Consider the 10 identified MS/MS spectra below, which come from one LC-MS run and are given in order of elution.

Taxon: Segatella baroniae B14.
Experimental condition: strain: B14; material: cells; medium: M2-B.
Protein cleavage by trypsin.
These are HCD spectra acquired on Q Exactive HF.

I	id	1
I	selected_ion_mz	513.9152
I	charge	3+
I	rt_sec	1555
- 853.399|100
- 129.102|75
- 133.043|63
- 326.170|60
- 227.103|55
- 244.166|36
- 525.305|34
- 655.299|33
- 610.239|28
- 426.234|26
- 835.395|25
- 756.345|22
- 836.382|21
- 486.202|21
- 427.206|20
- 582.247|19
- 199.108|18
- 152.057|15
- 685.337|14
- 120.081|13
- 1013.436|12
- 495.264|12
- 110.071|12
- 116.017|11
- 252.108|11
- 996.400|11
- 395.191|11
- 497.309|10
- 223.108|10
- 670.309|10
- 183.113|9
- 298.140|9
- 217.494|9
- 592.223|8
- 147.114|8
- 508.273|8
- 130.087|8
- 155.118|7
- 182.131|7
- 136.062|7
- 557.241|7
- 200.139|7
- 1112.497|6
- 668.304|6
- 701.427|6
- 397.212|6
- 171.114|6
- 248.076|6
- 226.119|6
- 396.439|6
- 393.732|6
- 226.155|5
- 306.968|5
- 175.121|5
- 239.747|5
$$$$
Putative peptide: KAPEVC(cam)PTC(cam)NHPK isolated at M+2 (99%)
Modifications: carbamidomethylation on C6 and carbamidomethylation on C9
Chemical formula: C64H104N20O20S2
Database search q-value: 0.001
Protein match: Rubrerythrin (PBR_1196, D8DZ85)
Organism: Segatella baroniae
Fragment ions:
- 853.399: y7
- 129.102: y1-H2O
- 133.043: Imm-C(cam)
- 326.170: internal PEV
- 227.103: internal PE
- 244.166: y2
- 525.305: b5
- 655.299: y5
- 610.239: internal PTC(cam)NH
- 426.234: b4
- 835.395: y7-H2O
- 756.345: y6
- 836.382: y7-NH3
- 486.202: internal PEVC(cam)
- 427.206: y7 2+
- 199.108: internal PT
- 685.337: b6
- 1013.436: y8
- 495.264: y4
- 110.071: Imm-H
- 252.108: internal NH
- 996.400: y8-NH3
- 497.309: a5
- 183.113: b2-NH3
- 298.140: internal APE
- 147.114: y1
- 508.273: b5-NH3
- 130.087: y1-NH3
- 182.131: b2-H2O
- 200.139: b2
- 1112.497: y9
- 668.304: b6-NH3
- 397.212: internal APEV
- 171.114: internal PT-CO
- 226.155: y2-H2O

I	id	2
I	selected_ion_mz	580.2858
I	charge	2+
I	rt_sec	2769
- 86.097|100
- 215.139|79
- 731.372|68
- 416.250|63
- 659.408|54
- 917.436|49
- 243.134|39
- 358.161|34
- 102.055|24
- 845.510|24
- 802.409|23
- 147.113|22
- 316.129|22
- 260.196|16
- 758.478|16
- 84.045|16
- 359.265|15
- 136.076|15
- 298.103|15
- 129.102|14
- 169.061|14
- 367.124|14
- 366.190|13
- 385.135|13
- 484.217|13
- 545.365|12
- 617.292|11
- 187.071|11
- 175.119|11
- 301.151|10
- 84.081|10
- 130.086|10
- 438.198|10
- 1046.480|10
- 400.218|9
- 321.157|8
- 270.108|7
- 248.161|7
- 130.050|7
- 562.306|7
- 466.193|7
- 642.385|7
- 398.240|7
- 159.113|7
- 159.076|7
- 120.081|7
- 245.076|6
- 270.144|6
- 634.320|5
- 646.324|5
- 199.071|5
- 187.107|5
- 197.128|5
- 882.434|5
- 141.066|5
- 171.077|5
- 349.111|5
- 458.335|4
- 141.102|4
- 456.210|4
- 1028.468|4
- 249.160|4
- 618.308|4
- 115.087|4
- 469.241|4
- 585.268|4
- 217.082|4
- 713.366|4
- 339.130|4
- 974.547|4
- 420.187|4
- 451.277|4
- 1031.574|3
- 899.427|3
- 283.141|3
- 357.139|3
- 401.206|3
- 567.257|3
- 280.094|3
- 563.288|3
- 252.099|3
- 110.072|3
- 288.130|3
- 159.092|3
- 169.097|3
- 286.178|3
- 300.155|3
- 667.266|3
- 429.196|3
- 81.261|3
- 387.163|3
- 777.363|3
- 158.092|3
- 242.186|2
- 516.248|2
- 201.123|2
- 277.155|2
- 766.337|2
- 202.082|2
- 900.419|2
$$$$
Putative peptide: LEDAPW(diox)PATK (90%)
Modifications: dioxidation on W6
Chemical formula: C52H78N12O18
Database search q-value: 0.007
Protein match: DUF2795 domain-containing protein (PBR_2310, D8DU45)
Organism: Segatella baroniae
Fragment ions:
- 86.097: Imm-L/I
- 215.139: a2
- 731.372: y6
- 416.250: y4
- 917.436: y8
- 243.134: b2
- 358.161: b3
- 102.055: Imm-E
- 802.409: y7
- 147.113: y1
- 316.129: internal PW(diox)
- 84.045: Imm-E-H2O
- 129.102: y1-H2O
- 366.190: y6 2+
- 484.217: internal APW(diox)P
- 617.292: y5-NH3
- 187.071: internal DA
- 84.081: Imm-K-NH3
- 130.086: y1-NH3
- 1046.480: y9
- 248.161: y2
- 398.240: y4-H2O
- 159.076: internal DA-CO
- 245.076: internal ED
- 270.144: internal PAT
- 634.320: y5
- 141.102: internal AP-CO
- 1028.468: y9-H2O
- 585.268: internal PW(diox)PAT
- 217.082: internal ED-CO
- 713.366: y6-H2O
- 899.427: y8-H2O
- 401.206: a4
- 159.092: Imm-W
- 169.097: internal AP
- 429.196: b4
- 387.163: internal APW(diox)

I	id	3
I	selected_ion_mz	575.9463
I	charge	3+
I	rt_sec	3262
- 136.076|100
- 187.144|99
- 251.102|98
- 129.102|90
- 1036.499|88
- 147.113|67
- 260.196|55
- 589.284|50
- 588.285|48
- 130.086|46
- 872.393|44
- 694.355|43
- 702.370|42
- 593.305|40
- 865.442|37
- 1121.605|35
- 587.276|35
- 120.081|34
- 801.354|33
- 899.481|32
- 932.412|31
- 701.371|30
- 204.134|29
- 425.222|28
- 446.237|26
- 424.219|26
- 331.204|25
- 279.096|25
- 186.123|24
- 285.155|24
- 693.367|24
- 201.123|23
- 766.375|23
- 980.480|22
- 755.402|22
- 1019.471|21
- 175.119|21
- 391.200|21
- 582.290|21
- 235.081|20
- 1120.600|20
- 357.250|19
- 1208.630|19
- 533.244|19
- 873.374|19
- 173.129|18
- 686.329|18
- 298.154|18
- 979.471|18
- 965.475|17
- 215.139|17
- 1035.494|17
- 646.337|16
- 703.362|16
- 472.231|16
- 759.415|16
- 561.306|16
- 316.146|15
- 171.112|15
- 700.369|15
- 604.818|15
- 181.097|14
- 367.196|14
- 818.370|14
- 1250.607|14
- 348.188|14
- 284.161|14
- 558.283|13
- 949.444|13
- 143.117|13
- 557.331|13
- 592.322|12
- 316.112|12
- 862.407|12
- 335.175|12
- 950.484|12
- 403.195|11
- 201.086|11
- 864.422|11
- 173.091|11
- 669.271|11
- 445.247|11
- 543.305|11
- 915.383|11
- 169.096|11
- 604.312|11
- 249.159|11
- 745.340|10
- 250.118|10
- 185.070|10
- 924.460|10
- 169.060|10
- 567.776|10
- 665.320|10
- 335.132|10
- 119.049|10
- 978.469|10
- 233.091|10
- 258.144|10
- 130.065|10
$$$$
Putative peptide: KGTWTEDNVTFN(deam)GVR isolated at M+1 (85%); or something else (15%)
Modifications: deamidation on N12
Chemical formula: C75H113N21O26
Protein match: OprO/OprP family protein (PBR_2217, D8DWY9)
Organism: Segatella baroniae
Fragment ions:
- 694.355: y6
- 593.305: y5
- 120.081: Imm-F
- 932.412: b8
- 446.237: y4
- 186.123: b2
- 175.119: y1
- 818.370: b7
- 915.383: b8-NH3
- 169.096: b2-NH3

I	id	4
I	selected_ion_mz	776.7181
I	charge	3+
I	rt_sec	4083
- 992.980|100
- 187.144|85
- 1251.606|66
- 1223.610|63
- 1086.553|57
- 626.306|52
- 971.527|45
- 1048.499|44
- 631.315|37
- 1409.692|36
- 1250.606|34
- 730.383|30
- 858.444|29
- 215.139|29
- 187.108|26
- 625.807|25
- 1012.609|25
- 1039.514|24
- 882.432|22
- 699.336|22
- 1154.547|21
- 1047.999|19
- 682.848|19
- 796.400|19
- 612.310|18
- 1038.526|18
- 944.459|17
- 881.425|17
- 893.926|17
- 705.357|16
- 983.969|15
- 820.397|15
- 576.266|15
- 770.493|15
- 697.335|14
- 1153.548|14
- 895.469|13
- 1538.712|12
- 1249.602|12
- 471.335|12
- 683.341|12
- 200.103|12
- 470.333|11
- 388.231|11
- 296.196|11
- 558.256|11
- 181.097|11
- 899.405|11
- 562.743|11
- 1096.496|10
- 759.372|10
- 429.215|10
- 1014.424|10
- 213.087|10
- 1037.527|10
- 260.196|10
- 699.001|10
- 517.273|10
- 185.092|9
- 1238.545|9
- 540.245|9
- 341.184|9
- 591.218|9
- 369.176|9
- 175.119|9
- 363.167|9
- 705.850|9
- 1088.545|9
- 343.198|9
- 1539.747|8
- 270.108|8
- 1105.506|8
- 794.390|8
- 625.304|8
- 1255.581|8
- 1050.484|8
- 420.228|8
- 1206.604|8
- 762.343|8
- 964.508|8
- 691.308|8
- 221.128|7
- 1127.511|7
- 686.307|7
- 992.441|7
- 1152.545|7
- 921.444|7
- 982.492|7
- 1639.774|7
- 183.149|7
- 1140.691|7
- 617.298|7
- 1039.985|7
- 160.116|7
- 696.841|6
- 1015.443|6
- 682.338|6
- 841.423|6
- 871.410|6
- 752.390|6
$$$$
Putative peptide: TLQPTFTEWHDLQVNEVNR isolated at M+1 (99%)
Modifications: none
Chemical formula: C103H155N29O33
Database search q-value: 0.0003
Protein match: Beta-galactosidase (PBR_1723, D8DW02)
Organism: Segatella baroniae
Fragment ions:
- 992.980: y16 2+
- 187.144: a2
- 1223.610: y10
- 1086.553: y9
- 971.527: y8
- 1048.499: y17-NH3 2+
- 631.315: y5
- 1409.692: y11
- 730.383: y6
- 858.444: y7
- 215.139: b2
- 1047.999: y17-H2O 2+
- 612.310: y10 2+
- 944.459: y15 2+
- 893.926: y14 2+
- 983.969: y16-H2O 2+
- 820.397: y13 2+
- 576.266: internal PTFTE
- 388.231: y3
- 517.273: y4
- 175.119: y1
- 343.198: b3
- 762.343: internal PTFTEW
- 1639.774: y13
- 696.841: y11-NH3 2+
- 841.423: y7-NH3

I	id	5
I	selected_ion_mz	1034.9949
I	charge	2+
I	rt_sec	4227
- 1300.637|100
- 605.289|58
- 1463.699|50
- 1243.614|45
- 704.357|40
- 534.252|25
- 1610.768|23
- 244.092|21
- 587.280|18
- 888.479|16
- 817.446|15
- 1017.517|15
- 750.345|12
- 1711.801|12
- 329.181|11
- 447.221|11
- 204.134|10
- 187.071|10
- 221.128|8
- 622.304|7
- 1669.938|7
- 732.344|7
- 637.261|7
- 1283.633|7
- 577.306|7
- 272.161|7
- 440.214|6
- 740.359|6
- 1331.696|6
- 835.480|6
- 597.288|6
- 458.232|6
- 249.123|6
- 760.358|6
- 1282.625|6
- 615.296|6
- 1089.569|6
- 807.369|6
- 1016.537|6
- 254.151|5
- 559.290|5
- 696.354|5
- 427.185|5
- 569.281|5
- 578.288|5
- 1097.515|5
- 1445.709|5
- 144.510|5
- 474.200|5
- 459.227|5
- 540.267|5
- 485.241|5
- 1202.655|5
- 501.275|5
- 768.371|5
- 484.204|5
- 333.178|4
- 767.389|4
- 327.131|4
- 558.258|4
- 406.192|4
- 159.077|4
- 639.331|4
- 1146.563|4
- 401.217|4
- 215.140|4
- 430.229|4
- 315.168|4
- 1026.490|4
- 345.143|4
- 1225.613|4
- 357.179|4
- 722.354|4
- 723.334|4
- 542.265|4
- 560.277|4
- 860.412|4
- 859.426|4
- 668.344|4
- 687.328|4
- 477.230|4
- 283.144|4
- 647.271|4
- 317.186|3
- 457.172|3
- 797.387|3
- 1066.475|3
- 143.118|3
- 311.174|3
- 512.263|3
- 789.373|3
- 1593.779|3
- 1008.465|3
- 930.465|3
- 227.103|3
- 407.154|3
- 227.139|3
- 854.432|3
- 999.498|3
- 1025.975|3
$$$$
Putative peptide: GEGLTFYGPEEAIVASNEGK isolated at M+1 (99%)
Modifications: none
Chemical formula: C91H138N22O33
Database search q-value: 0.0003
Protein match: DNA-directed RNA polymerase subunit beta' (rpoC, D8E067)
Organism: Segatella baroniae
Fragment ions:
- 1300.637: y13
- 605.289: b6
- 1463.699: b14
- 1243.614: y12
- 704.357: y7
- 534.252: y5
- 1610.768: y15
- 244.092: b3
- 587.280: b6-H2O
- 888.479: y9
- 817.446: y8
- 1017.517: y10
- 750.345: b7-H2O
- 1711.801: y16
- 329.181: a4
- 447.221: y4
- 204.134: y2
- 187.071: b2
- 221.128: internal TF-CO
- 622.304: y12 2+
- 732.344: y14 2+
- 1283.633: y13-NH3
- 272.161: internal GLT
- 440.214: b5-H2O
- 740.359: a7
- 458.232: b5
- 249.123: internal TF
- 1282.625: y13-H2O
- 807.369: b8-H2O
- 254.151: internal GLT-H2O
- 427.185: internal PEEA
- 1445.709: b14-H2O
- 540.267: internal PEEAI
- 768.371: b7
- 333.178: y3
- 159.077: a2
- 639.331: internal PEEAIV
- 1146.563: y11
- 215.140: internal LT
- 430.229: a5
- 315.168: y3-H2O
- 1225.613: y12-H2O
- 357.179: b4
- 687.328: y7-NH3
- 797.387: y15-NH3 2+
- 227.103: internal PE
- 999.498: y10-H2O
- 1025.975: precursor-NH3 2+

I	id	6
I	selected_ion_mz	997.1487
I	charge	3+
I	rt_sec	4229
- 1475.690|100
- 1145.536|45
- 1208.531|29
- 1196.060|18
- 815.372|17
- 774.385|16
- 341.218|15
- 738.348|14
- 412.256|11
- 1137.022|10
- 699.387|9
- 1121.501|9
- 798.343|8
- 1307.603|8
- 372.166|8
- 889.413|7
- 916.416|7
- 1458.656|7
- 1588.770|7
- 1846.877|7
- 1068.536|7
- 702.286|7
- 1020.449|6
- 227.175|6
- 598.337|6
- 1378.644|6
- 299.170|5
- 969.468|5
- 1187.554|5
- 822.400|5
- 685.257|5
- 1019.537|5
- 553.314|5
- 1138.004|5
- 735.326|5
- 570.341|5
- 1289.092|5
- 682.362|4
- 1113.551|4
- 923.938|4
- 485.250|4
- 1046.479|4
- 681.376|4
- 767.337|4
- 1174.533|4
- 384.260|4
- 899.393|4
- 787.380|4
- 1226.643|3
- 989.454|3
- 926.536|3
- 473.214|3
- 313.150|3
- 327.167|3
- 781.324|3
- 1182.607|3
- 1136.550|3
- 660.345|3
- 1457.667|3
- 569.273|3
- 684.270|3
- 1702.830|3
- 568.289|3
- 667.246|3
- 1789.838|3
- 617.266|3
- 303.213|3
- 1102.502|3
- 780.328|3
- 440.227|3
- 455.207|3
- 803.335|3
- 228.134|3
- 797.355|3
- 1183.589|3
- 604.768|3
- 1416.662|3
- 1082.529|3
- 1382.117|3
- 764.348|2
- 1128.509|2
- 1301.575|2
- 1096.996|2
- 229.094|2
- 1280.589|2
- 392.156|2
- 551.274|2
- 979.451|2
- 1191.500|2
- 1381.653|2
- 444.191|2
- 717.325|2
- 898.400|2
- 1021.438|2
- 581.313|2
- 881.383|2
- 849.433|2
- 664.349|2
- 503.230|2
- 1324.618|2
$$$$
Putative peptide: LLNAWTPTNMGSNIPAVSTMDNNNEKR isolated at M+1 (99%)
Modifications: none
Chemical formula: C125H202N38O43S2
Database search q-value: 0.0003
Protein match: TonB-dependent outer membrane receptor (PBR_2400, D8DUK7)
Organism: Segatella baroniae
Fragment ions:
- 1475.690: y13
- 1145.536: y21 2+
- 1208.531: y10
- 1196.060: y22 2+
- 774.385: y6
- 341.218: b3
- 738.348: y13 2+
- 412.256: b4
- 1137.022: y21-NH3 2+
- 699.387: b6
- 1121.501: y9
- 1307.603: y11
- 372.166: internal NAW
- 889.413: y7
- 1458.656: y13-NH3
- 1588.770: y14
- 1846.877: y17
- 1020.449: y8
- 227.175: b2
- 598.337: b5
- 1378.644: y12
- 299.170: internal LNA
- 1187.554: y22-NH3 2+
- 570.341: a5
- 1289.092: y23 2+
- 682.362: b6-NH3
- 923.938: y17 2+
- 485.250: internal LNAW
- 1046.479: y19 2+
- 681.376: b6-H2O
- 384.260: a4
- 989.454: y18 2+
- 473.214: internal NAWT
- 313.150: internal PTN
- 660.345: y5
- 1457.667: y13-H2O
- 1702.830: y15
- 1789.838: y16
- 303.213: y2
- 228.134: internal LN
- 604.768: y10 2+
- 1096.996: y20 2+
- 229.094: internal NN
- 1280.589: y23-NH3 2+
- 1191.500: y10-NH3
- 1381.653: y25 2+
- 444.191: internal PTNM
- 581.313: b5-NH3
- 1324.618: y24 2+

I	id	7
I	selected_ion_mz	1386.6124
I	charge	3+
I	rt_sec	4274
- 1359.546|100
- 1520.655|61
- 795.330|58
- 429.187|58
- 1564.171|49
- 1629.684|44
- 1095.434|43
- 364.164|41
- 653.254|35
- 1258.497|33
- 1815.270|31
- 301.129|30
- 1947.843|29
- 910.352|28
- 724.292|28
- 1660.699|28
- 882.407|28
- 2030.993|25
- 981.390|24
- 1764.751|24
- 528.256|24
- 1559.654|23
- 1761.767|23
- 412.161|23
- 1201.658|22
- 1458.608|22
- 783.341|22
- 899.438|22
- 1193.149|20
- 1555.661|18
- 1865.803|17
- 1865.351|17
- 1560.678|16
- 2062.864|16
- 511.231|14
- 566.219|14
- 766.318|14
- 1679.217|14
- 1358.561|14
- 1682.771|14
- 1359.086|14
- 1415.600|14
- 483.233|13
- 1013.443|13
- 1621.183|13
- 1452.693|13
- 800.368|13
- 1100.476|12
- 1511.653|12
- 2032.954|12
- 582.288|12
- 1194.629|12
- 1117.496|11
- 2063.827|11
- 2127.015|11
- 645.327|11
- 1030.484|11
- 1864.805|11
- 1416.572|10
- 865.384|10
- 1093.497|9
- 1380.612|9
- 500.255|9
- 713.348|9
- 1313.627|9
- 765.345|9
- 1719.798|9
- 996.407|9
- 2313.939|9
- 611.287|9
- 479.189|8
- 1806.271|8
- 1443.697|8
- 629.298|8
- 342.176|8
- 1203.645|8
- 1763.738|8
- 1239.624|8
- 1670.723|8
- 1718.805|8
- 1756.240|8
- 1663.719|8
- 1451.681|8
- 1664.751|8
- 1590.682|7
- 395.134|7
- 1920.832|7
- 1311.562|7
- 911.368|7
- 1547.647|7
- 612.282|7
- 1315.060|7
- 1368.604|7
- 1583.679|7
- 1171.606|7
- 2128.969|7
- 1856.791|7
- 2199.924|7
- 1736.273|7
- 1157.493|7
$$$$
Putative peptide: WNQVTGNVMSPLNSSVENHDWTTTVTYNADAASSDGC(cam)K isolated at M+1 (99%)
Modifications: carbamidomethylation on C37
Chemical formula: C174H262N50O65S2
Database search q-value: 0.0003
Protein match: Outer membrane protein (PBR_0330, D8DXY1)
Organism: Segatella baroniae
Fragment ions:
- 1359.546: y13
- 1520.655: y28 2+
- 795.330: y8
- 429.187: b3
- 1564.171: y29 2+
- 1629.684: y30 2+
- 1095.434: y11
- 364.164: y3
- 653.254: y6
- 1258.497: y12
- 1815.270: y34 2+
- 301.129: b2
- 1947.843: y18
- 910.352: y9
- 724.292: y7
- 1660.699: y16
- 882.407: b8-NH3
- 981.390: y10
- 1764.751: y33 2+
- 528.256: b4
- 1559.654: y15
- 1761.767: y17
- 412.161: b3-NH3
- 1458.608: y14
- 783.341: b7-NH3
- 899.438: b8
- 1555.661: y29-NH3 2+
- 2062.864: y19
- 511.231: b4-NH3
- 566.219: y5
- 1679.217: y31 2+
- 1358.561: y25 2+
- 1415.600: y26 2+
- 1013.443: b9-NH3
- 1621.183: y30-NH3 2+
- 800.368: b7
- 1100.476: y20 2+
- 1511.653: y28-H2O 2+
- 1117.496: b10
- 1030.484: b9
- 1864.805: y35 2+
- 1380.612: precursor-NH3 3+
- 2313.939: y21
- 611.287: b5-H2O
- 479.189: y4
- 1806.271: y34-H2O 2+
- 629.298: b5
- 342.176: internal NQV
- 1670.723: y31-NH3 2+
- 1756.240: y33-NH3 2+
- 612.282: b5-NH3
- 1315.060: y24 2+
- 2199.924: y20
- 1736.273: y32 2+
- 1157.493: y21 2+

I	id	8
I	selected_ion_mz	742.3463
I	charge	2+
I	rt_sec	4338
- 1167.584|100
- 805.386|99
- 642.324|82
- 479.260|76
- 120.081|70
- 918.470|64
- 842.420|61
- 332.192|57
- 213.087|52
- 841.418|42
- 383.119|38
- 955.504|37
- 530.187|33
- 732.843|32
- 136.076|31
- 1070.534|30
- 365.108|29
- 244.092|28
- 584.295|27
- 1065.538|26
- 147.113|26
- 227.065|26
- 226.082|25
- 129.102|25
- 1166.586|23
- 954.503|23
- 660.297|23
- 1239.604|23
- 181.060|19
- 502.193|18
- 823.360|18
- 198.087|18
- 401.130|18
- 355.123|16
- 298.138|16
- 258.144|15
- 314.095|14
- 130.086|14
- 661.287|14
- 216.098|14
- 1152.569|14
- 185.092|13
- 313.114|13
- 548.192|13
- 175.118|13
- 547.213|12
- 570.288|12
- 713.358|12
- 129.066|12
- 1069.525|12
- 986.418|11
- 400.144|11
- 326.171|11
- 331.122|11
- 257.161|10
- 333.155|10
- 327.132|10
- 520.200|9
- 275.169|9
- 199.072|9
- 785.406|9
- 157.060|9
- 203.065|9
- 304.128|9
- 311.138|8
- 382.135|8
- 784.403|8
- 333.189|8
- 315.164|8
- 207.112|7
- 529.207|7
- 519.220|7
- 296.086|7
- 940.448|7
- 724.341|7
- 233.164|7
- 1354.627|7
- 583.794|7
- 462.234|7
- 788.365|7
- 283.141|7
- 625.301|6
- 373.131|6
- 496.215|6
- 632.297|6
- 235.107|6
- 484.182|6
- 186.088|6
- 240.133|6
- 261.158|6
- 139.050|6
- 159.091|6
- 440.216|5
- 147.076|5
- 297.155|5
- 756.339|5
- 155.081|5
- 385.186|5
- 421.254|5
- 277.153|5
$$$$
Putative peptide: QDSSFLYYFGQK isolated at M+1 (99%)
Modifications: none
Chemical formula: C70H95N15O21
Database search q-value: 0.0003
Protein match: Xaa-Pro aminopeptidase (pepP, D8DZF0)
Organism: Segatella baroniae
Fragment ions:
- 805.386: y6
- 642.324: y5
- 479.260: y4
- 120.081: Imm-F
- 918.470: y7
- 332.192: y3
- 732.843: precursor-H2O 2+
- 136.076: Imm-Y
- 244.092: b2
- 1065.538: y8
- 147.113: y1
- 227.065: b2-NH3
- 226.082: b2-H2O
- 129.102: y1-H2O
- 660.297: b6-H2O
- 1239.604: y10
- 823.360: b7-H2O
- 401.130: b4-NH3
- 258.144: y2-NH3
- 314.095: b3-NH3
- 130.086: y1-NH3
- 661.287: b6-NH3
- 216.098: a2
- 1152.569: y9
- 313.114: b3-H2O
- 548.192: b5-NH3
- 547.213: b5-H2O
- 986.418: b8-H2O
- 400.144: b4-H2O
- 331.122: b3
- 257.161: y2-H2O
- 333.155: internal FGQ
- 327.132: internal YY
- 275.169: y2
- 203.065: internal DS
- 311.138: internal YF
- 315.164: y3-NH3
- 207.112: internal SF-CO
- 233.164: internal FL-CO
- 1354.627: y11
- 462.234: y4-NH3
- 788.365: y6-NH3
- 283.141: internal YF-CO
- 625.301: y5-NH3
- 496.215: internal YFGQ
- 235.107: internal SF
- 186.088: internal GQ
- 261.158: internal FL
- 440.216: internal LYY
- 277.153: internal LY

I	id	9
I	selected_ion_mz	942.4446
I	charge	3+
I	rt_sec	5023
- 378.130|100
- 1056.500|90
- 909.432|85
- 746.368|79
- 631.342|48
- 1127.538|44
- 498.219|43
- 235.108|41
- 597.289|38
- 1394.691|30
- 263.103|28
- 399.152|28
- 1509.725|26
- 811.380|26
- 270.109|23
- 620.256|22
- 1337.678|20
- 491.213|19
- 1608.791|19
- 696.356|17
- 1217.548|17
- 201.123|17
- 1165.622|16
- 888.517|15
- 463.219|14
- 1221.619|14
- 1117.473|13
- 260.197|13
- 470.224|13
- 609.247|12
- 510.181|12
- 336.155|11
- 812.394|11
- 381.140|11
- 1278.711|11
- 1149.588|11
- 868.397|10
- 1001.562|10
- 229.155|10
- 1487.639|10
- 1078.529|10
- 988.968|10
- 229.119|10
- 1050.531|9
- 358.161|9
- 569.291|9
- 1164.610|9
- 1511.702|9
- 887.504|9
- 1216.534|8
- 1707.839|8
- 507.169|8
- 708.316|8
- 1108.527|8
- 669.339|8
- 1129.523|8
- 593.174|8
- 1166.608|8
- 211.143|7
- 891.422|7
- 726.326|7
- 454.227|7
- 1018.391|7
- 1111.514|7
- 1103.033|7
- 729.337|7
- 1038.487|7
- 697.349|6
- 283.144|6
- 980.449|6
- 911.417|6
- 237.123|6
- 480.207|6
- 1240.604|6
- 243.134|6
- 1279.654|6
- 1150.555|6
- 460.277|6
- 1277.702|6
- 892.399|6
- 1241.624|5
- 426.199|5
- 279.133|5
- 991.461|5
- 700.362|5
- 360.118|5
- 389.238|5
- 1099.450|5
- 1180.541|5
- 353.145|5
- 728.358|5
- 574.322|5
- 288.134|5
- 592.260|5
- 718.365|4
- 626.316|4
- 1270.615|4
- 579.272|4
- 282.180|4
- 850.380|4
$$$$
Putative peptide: DFDIEPGDEVVVDGPLAFYN(deam)GNAELK isolated at M+1 (90%)
Modifications: deamidation on N20
Chemical formula: C127H186N28O45
Protein match: Nucleic acid-binding domain protein (PBR_2165, D8DWT7)
Organism: Segatella baroniae
Fragment ions:
- 378.130: b3
- 1056.500: y9
- 909.432: y8
- 746.368: y7
- 631.342: y6
- 1127.538: y10
- 498.219: internal PGDEV
- 235.108: a2
- 597.289: internal PGDEVV
- 1394.691: y13
- 263.103: b2
- 399.152: internal EPGD
- 1509.725: y14
- 270.109: internal PGD
- 620.256: b5
- 1337.678: y12
- 491.213: b4
- 1608.791: y15
- 201.123: internal DI-CO
- 463.219: a4
- 1117.473: b10
- 260.197: y2
- 1487.639: b14
- 229.119: internal DI
- 358.161: internal DIE
- 1216.534: b11
- 1707.839: y16
- 669.339: y12 2+
- 211.143: internal PL
- 891.422: y8-H2O
- 1018.391: b9
- 1103.033: y21 2+
- 729.337: y7-NH3
- 1038.487: y9-H2O
- 1240.604: y11
- 243.134: internal IE
- 460.277: y4
- 892.399: y8-NH3
- 360.118: b3-H2O
- 389.238: y3
- 1099.450: b10-H2O
- 728.358: y7-H2O
- 574.322: y5
- 592.260: a5
- 282.180: internal PLA

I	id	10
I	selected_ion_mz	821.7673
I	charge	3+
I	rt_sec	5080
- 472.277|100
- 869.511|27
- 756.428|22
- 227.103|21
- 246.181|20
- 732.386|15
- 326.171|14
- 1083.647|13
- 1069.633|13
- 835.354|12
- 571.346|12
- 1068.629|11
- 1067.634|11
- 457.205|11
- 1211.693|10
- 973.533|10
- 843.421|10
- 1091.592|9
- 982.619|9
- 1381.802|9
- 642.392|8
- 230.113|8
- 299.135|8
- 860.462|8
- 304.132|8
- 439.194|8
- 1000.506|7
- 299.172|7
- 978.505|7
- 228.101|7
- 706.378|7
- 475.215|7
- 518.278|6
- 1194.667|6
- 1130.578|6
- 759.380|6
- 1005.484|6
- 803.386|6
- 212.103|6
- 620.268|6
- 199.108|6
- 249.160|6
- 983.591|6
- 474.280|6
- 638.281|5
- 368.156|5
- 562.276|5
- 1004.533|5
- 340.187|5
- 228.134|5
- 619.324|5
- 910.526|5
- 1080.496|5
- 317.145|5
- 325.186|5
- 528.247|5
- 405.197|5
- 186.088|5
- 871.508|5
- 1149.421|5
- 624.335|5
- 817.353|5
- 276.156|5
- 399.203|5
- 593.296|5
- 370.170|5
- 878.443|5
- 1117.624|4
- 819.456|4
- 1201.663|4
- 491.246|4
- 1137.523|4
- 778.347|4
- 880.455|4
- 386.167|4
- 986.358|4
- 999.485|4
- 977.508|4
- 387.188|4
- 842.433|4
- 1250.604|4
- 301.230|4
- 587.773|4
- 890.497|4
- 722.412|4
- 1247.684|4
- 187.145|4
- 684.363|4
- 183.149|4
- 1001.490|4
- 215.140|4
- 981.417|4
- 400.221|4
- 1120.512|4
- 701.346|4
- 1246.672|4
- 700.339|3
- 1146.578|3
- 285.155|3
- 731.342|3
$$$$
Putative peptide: AVPADHTTPDPIELNALLSEMVK isolated at M+2 (85%); or something else (15%)
Modifications: none
Chemical formula: C108H177N27O36S
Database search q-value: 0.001
Protein match: UDP-N-acetylmuramoyl-L-alanyl-D-glutamate--2,6-diaminopimelate ligase (murE, D8DU95)
Organism: Segatella baroniae
Fragment ions:
- 246.181: y2
- 978.505: b19 2+
- 706.378: y6
- 1004.533: y9
- 593.296: y5
- 878.443: b17 2+
- 1117.624: y10
- 819.456: y7
- 890.497: y8
- 1247.684: y11 isotope
- 1246.672: y11